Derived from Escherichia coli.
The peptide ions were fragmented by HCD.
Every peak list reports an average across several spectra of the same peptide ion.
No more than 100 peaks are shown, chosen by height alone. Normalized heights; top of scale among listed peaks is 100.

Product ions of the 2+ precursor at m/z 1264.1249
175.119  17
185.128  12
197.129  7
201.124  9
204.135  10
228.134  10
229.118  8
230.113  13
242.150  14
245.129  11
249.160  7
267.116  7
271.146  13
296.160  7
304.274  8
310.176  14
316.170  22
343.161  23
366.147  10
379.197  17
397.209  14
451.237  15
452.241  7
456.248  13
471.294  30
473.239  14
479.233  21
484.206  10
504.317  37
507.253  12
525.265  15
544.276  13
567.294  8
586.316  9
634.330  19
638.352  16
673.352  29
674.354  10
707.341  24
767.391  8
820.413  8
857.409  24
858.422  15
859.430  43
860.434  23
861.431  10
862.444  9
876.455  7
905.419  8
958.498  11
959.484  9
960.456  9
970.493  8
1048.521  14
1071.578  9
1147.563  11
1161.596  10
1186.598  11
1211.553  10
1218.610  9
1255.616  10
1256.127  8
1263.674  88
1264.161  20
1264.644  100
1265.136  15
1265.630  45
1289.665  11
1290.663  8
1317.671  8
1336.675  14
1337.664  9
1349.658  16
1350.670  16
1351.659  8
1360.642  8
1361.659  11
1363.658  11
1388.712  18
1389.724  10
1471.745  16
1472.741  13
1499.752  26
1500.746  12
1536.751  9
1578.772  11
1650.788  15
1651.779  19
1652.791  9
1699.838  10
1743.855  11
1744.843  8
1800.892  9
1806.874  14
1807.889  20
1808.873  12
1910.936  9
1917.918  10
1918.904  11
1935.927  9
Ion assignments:
mz,ion
185.128,b2
204.135,y2
316.170,b3
366.147,int. AMY
451.237,a4
452.241,a4 isotope
471.294,y5
479.233,b4
586.316,y6
673.352,y7
674.354,y7 isotope
859.430,y8
860.434,y8 isotope
861.431,y8 2nd isotope
862.444,y8 3rd isotope
958.498,y9
959.484,y18-H2O++
1071.578,y10
1186.598,y11
1255.616,p-NH3++
1256.127,p-NH3++ isotope
1349.658,y12
1350.670,y12 isotope
1351.659,y12 2nd isotope
1650.788,y15
1651.779,b15-NH3
1652.791,b15-NH3 isotope
1806.874,y17
1807.889,y17 isotope
1808.873,y17 2nd isotope
1917.918,y18-H2O
1918.904,y18-H2O isotope
1935.927,y18
Ranking:
1. LAMYIQ[Deamidated]GVDSVYDLVWSDGPLGK (prob. 99%)
Theoretical neutral mass: 2526.2352 Da; Explained intensity: 32%; Backbone bonds with an ion: 15 of 22; Source protein: Glycine--tRNA ligase alpha subunit (glyQ, P00960); Taxon: Escherichia coli; Order not shown by the fragments: L1-A2, G7-V8, D9-V11, G19-L21, G22-K23